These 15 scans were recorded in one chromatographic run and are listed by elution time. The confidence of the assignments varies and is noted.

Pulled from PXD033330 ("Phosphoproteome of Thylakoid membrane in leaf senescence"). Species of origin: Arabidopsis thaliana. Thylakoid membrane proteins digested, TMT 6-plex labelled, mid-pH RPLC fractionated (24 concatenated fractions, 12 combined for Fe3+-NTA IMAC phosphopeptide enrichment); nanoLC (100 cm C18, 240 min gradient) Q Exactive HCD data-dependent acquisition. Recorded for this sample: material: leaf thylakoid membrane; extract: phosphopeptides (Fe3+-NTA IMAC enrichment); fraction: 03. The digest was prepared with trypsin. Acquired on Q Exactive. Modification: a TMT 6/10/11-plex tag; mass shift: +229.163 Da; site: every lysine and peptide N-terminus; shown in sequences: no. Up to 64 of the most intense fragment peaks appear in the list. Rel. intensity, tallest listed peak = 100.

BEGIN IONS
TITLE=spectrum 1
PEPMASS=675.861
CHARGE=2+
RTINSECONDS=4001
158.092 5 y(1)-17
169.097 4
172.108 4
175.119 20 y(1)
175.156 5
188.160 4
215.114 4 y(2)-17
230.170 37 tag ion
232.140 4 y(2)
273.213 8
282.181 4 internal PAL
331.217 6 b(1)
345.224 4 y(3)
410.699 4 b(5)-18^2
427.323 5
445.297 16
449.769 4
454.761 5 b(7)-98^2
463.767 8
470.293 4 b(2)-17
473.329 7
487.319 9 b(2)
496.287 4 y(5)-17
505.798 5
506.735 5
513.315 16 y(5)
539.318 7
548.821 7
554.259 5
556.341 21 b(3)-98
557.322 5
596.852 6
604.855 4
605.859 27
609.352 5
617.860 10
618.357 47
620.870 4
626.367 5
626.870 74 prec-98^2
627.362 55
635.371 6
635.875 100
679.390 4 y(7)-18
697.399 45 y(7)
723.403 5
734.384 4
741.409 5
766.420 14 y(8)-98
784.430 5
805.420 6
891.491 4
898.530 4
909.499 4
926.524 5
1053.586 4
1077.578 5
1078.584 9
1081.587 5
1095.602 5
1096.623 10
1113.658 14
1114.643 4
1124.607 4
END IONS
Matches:
1. TRS(+79.97)PSPALGR - 95%
Modified residues: phosphorylation on S3

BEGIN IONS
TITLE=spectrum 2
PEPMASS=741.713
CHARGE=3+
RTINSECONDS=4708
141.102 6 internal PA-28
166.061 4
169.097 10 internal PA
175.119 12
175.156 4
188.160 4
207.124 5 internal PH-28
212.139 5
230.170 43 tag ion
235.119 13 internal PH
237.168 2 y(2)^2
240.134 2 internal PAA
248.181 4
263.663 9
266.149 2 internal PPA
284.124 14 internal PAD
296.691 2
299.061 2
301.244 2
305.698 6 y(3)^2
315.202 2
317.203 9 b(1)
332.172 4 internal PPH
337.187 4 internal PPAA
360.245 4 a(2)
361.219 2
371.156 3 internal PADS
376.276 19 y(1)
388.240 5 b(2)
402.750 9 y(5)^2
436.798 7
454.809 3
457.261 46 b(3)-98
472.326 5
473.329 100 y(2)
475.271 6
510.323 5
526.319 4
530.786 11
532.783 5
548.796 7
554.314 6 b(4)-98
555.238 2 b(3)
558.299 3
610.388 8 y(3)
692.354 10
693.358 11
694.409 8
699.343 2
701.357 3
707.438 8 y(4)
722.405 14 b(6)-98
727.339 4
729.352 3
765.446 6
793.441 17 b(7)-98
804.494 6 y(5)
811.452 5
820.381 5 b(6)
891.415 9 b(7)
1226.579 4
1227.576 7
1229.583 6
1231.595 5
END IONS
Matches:
1. SAS(+79.97)PPAAPADSSAPPHPK - 99%
Modified residues: phosphorylation on S3

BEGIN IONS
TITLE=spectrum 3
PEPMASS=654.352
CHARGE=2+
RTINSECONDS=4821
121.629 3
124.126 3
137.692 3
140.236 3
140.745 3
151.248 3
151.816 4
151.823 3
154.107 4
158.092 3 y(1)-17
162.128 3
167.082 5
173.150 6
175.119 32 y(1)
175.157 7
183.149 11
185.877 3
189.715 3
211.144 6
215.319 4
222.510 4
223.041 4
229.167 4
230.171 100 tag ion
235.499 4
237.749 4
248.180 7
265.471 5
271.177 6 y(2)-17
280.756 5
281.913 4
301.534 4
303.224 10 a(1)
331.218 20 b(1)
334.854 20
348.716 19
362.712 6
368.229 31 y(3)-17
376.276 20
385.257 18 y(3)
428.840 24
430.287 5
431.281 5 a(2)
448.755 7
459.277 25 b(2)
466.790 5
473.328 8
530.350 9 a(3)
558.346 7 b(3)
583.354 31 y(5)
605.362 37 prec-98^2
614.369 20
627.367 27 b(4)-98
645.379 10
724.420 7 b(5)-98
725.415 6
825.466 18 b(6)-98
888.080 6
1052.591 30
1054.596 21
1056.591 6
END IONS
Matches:
1. TQVS(+79.97)PTPIR - 90%
2. TQVSPT(+79.97)PIR - 5%
Modified residues: phosphorylation on S4

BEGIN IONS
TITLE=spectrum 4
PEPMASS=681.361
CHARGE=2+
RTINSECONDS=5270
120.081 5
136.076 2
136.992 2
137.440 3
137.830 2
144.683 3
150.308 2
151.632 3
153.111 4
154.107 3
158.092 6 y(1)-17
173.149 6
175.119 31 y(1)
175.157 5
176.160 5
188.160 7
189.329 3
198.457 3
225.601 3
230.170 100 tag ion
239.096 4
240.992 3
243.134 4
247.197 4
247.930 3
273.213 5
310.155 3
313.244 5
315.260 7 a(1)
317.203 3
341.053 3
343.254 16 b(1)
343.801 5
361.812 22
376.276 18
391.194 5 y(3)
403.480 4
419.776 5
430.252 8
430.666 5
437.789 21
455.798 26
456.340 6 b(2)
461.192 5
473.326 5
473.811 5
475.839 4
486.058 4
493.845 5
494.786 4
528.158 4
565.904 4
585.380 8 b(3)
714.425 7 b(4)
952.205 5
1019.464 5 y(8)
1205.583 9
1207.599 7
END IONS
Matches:
1. LIEEQETDR - 99%
Modified residues: only the fixed ones

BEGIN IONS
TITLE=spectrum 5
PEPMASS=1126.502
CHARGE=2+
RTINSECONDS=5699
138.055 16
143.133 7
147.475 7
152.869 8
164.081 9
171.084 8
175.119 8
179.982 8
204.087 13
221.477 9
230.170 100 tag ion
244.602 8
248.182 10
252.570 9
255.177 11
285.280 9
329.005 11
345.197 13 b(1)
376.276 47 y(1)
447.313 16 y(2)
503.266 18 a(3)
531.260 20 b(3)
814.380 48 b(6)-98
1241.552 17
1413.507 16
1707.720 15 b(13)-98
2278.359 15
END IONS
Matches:
1. DGEVS(+79.97)DVEEDEYEAK - 90%
Modified residues: phosphorylation on S5

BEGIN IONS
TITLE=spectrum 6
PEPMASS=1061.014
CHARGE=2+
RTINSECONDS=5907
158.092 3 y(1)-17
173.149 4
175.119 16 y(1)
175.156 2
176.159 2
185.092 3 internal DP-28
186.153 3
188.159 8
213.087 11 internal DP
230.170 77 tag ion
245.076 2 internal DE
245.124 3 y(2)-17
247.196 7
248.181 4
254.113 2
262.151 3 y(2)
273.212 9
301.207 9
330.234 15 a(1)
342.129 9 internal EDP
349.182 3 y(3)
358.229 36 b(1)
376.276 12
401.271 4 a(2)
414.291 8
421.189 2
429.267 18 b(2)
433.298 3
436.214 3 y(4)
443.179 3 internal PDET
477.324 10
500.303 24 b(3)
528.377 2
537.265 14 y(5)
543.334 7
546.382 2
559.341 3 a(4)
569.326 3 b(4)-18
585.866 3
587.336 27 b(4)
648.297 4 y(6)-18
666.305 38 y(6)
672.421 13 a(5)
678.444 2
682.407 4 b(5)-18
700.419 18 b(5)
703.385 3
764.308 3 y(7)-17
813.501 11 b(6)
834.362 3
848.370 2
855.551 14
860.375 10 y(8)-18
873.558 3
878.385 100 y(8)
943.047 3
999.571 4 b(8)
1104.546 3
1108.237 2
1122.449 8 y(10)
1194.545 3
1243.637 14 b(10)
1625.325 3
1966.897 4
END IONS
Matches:
1. QAASLLADEDPDETSSSR - 99%
Modified residues: only the fixed ones

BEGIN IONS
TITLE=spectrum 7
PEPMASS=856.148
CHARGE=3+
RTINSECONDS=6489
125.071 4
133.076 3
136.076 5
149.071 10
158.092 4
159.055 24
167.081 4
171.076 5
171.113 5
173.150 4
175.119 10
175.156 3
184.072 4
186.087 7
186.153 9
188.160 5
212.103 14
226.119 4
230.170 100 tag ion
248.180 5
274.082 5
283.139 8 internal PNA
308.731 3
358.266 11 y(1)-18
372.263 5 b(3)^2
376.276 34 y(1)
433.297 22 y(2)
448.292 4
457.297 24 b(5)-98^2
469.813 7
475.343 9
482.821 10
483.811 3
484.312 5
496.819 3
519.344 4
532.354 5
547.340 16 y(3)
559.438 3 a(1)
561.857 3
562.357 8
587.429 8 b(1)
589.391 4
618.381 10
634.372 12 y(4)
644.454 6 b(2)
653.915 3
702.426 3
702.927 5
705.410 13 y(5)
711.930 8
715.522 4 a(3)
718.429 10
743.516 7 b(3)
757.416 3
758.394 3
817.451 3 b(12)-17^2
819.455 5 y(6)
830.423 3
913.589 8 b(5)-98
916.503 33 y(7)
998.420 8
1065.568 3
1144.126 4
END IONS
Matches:
1. KGVTS(+79.97)PVGSVSLPNASNGK - 85%
2. KGVT(+79.97)SPVGSVSLPNASNGK - 10%
Modified residues: phosphorylation on S5

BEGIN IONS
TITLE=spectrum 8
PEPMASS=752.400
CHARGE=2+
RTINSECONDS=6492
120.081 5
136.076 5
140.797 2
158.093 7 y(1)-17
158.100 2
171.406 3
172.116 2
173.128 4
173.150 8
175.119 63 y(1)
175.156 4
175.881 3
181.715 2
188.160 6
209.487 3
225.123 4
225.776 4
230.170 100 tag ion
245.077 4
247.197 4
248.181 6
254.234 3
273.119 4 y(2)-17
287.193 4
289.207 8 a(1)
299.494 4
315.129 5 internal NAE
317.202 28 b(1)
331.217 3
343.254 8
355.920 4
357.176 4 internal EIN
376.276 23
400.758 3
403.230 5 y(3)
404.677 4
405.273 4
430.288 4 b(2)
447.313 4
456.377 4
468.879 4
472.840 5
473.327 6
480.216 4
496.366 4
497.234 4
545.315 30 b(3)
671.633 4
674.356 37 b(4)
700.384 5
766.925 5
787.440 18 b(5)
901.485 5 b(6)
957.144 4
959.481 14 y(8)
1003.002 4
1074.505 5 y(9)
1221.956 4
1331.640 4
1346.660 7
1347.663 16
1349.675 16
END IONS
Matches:
1. SIDEINAELDR - 99%
Modified residues: only the fixed ones

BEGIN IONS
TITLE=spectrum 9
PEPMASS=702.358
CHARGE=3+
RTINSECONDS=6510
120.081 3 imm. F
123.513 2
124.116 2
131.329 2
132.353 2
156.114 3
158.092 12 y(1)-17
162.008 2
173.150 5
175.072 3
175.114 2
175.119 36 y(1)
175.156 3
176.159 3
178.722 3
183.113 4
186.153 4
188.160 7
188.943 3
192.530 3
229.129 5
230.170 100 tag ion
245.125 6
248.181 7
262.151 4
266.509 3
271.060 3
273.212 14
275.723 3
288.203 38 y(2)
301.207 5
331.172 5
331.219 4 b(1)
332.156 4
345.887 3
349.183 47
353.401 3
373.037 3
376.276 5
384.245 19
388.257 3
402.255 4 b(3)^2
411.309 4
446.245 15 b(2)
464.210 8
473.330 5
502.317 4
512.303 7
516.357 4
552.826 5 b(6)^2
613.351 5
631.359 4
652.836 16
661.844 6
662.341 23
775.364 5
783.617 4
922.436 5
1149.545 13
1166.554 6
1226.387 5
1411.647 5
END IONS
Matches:
1. TDKPFGINGS(+79.97)M(+15.99)DLR - 90%
Modified residues: phosphorylation on S10 and oxidation on M11

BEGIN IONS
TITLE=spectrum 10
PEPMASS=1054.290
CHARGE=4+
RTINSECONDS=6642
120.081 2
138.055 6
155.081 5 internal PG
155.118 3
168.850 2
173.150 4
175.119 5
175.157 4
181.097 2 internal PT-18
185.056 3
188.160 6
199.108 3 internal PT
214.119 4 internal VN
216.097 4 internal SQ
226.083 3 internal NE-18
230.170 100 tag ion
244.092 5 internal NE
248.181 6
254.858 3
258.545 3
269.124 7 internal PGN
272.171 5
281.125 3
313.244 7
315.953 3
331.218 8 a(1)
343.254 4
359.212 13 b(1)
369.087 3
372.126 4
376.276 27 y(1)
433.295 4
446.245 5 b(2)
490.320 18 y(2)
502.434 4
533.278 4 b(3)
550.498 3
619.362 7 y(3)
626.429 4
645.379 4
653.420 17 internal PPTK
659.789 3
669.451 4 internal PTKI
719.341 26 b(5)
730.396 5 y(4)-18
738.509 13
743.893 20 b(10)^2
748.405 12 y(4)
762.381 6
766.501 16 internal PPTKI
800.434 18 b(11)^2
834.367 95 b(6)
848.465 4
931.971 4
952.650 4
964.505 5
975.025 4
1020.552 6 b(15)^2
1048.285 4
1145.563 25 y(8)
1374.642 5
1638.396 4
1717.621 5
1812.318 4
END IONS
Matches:
1. ESSADDPPTKIPTELNSQSTVVNEAPGNEEENK - 90%
Modified residues: only the fixed ones

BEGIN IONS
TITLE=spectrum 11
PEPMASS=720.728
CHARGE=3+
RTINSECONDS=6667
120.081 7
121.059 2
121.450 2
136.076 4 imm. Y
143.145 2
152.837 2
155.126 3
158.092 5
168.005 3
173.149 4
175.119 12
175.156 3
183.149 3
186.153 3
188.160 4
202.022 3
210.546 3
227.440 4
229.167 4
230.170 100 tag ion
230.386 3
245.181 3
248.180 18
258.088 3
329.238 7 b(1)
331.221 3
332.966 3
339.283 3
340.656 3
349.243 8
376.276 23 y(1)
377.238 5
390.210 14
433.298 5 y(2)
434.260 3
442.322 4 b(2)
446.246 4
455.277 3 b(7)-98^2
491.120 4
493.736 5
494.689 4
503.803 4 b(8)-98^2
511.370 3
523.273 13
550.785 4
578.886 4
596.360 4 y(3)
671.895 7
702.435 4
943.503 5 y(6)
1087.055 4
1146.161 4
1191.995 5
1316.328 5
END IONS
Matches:
1. VIAGNRS(+79.97)PLPSYYGK - 99%
Modified residues: phosphorylation on S7

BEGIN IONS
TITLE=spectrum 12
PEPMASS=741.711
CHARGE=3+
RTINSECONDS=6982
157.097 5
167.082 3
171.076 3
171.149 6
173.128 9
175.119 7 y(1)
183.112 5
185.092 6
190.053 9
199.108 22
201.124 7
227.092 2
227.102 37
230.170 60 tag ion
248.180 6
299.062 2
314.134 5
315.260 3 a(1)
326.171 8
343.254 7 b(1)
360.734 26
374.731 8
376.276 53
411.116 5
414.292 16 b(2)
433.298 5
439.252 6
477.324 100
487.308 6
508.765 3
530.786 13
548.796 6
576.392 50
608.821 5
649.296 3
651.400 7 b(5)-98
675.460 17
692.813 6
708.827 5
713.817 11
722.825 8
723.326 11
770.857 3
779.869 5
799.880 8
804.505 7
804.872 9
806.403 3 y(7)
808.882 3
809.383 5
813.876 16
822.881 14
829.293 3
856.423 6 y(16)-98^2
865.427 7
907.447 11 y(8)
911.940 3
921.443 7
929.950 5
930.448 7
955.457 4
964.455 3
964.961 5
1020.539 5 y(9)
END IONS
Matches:
1. IAPAS(+79.97)PEIDLTTNSEVTR - 90%
Modified residues: phosphorylation on S5

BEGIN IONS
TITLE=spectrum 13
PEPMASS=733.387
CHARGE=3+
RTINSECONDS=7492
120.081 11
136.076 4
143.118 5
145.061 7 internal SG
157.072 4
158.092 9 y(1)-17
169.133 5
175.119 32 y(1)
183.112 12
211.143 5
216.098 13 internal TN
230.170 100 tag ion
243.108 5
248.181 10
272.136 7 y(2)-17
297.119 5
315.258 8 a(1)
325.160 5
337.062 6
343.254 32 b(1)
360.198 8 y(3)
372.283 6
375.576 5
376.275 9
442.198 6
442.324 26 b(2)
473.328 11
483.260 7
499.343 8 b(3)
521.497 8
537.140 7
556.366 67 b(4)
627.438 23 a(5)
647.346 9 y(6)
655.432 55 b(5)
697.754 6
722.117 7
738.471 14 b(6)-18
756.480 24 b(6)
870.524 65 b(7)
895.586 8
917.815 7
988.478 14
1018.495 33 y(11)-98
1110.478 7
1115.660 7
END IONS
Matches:
1. LVGGVTNLVSGASS(+79.97)STVANR - 40%
2. LVGGVTNLVSGAS(+79.97)SSTVANR - 30%
3. LVGGVTNLVS(+79.97)GASSSTVANR - 25%

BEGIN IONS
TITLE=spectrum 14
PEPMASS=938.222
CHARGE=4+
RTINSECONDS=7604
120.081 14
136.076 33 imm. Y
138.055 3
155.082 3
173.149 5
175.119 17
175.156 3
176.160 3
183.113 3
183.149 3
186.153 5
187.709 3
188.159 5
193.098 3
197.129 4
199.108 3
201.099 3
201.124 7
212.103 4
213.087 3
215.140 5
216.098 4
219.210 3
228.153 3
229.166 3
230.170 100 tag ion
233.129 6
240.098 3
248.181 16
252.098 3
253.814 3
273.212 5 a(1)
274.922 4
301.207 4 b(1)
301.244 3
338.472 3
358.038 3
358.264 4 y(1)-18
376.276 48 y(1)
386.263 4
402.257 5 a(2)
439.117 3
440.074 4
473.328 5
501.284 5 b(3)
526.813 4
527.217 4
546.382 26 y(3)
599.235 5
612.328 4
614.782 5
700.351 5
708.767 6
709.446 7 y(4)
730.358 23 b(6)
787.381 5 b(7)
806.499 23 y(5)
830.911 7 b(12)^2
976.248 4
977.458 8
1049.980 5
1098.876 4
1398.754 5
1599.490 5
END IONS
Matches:
1. AEAGGDGEEEEKYETYEIEVEQPYGLK - 90%
Modified residues: only the fixed ones

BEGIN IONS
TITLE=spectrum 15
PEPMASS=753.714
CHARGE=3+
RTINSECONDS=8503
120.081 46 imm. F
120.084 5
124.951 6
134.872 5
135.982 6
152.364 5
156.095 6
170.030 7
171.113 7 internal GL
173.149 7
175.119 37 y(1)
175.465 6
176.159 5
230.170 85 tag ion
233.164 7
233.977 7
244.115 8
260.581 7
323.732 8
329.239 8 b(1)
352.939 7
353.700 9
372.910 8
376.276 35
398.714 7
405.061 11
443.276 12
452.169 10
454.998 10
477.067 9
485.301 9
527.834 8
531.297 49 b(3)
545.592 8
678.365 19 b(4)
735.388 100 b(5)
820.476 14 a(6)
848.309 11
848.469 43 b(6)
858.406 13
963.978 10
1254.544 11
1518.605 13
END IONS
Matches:
1. VSDFGLAQLVS(+79.97)ASSTTPNR - 25%
2. VSDFGLAQLVSASSTT(+79.97)PNR - 20%
3. VSDFGLAQLVSAS(+79.97)STTPNR - 15%
4. VSDFGLAQLVSASS(+79.97)TTPNR - 15%